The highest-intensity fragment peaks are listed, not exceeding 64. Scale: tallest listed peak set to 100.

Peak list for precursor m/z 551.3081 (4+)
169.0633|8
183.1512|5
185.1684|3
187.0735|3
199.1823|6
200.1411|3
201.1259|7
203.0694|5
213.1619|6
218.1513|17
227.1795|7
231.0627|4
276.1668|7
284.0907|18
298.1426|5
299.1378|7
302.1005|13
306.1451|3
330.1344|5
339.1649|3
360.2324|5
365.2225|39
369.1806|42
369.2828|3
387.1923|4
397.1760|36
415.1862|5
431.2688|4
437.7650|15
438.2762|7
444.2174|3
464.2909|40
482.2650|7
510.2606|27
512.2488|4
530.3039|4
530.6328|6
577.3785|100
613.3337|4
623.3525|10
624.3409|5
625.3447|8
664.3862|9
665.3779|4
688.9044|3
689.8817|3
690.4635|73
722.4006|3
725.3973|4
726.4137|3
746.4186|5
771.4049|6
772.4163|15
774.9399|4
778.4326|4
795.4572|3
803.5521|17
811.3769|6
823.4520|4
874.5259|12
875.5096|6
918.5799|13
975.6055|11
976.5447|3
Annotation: 203.0694: b2; 298.1426: b3-H2O; 444.2174: b4; 530.3039: y14³⁺; 613.3337: y5; 688.9044: y12²⁺; 726.4137: y6; 746.4186: y13²⁺; 823.4520: y15²⁺; 976.5447: y8
Proposed peptide: DSLQLGPDSLTVHLIHEVTK, fairly confident
Modifications: none; Elemental formula: C97H160N26O32; Organism: Homo sapiens; Peptide ends: one end was not made by the enzyme; Residues the ladder does not order: D1-S2, L3-Q4, S9-V12, H13-L14, H16-K20

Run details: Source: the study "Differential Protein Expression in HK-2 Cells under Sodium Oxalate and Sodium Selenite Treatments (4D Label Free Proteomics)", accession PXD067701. Sample from Homo sapiens. Conditions of this sample: strain: HK-2; material: cells; treatment: sodium oxalate. Proteins were subjected to digestion with trypsin. The measurements used Q Exactive as the mass spectrometer and HCD for fragmentation.